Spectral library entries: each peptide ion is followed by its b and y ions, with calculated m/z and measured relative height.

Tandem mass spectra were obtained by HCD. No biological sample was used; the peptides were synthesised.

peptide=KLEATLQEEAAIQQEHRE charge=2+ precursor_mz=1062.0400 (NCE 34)
x=441.220 y=100 "y_3"
x=826.380 y=90 "y_6"
x=1081.538 y=83 "y_9"
x=1010.501 y=81 "y_8"
x=1210.581 y=75 "y_10"
x=939.464 y=64 "y_7"
x=1339.624 y=62 "y_11"
x=698.322 y=61 "y_5"
x=371.229 y=45 "b_3"
x=570.263 y=43 "y_4"
x=1467.682 y=43 "y_12"
x=543.314 y=41 "b_5"
x=656.398 y=41 "b_6"
x=304.162 y=29 "y_2"
x=242.186 y=26 "b_2"
x=784.456 y=22 "b_7"
x=913.499 y=16 "b_8"
x=941.451 y=16 "y_16++"
x=1042.542 y=16 "b_9"
x=1184.616 y=16 "b_11"
x=1580.766 y=12 "y_13"
x=988.513 y=9 "b_17++"
x=1113.579 y=9 "b_10"
x=148.060 y=6 "y_1"

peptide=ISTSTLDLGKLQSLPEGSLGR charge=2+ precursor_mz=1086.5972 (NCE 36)
x=715.373 y=100 "y_7"
x=1341.749 y=54 "y_13"
x=1156.632 y=50 "y_11"
x=489.278 y=48 "y_5"
x=915.489 y=40 "y_9"
x=1043.548 y=39 "y_10"
x=1454.833 y=24 "y_14"
x=1569.859 y=20 "y_15"
x=828.457 y=19 "y_8"
x=1284.727 y=16 "y_12"
x=201.123 y=13 "b_2"
x=175.119 y=12 "y_1"
x=232.140 y=9 "y_2"
x=718.362 y=9 "b_7"
x=302.171 y=7 "b_3"
x=1682.944 y=7 "y_16"
x=1683.916 y=7 "b_16"
x=345.224 y=6 "y_3"
x=432.257 y=5 "y_4"
x=618.321 y=5 "y_6"
x=1129.646 y=4 "b_11"
x=642.867 y=3 "y_12++"
x=671.378 y=2 "y_13++"
x=727.920 y=2 "y_14++"
x=785.433 y=2 "y_15++"
x=831.446 y=2 "b_8"
x=936.015 y=2 "y_18++"
x=986.539 y=2 "y_19++"
x=1016.562 y=2 "b_10"
x=1030.055 y=2 "y_20++"
x=1783.991 y=2 "y_17"
x=603.335 y=1 "b_6"
x=888.467 y=1 "b_9"

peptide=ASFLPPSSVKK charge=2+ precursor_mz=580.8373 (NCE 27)
x=742.446 y=100 "y_7"
x=306.145 y=23 "b_3"
x=371.727 y=14 "y_7++"
x=419.229 y=8 "b_4"
x=855.530 y=8 "y_8"
x=645.393 y=6 "y_6"
x=428.269 y=3 "y_8++"
x=501.803 y=3 "y_9++"
x=1002.598 y=3 "y_9"
x=147.113 y=2 "y_1"
x=545.319 y=2 "y_10++"
x=159.076 y=1 "b_2"

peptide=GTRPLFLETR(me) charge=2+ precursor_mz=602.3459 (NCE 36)
x=889.514 y=100 "y_7"
x=290.182 y=96 "y_2"
x=914.509 y=55 "b_8"
x=315.178 y=48 "b_3"
x=189.135 y=38 "y_1"
x=679.377 y=28 "y_5"
x=672.383 y=16 "b_6"
x=785.467 y=15 "b_7"
x=532.309 y=12 "y_4"
x=792.461 y=11 "y_6"
x=159.076 y=10 "b_2"
x=445.261 y=10 "y_7++"
x=1015.557 y=8 "b_9"
x=419.225 y=5 "y_3"
x=523.311 y=4 "y_8++"
x=525.314 y=4 "b_5"
x=393.237 y=3 "b_7++"
x=508.282 y=3 "b_9++"
x=336.695 y=2 "b_6++"
x=573.835 y=2 "y_9++"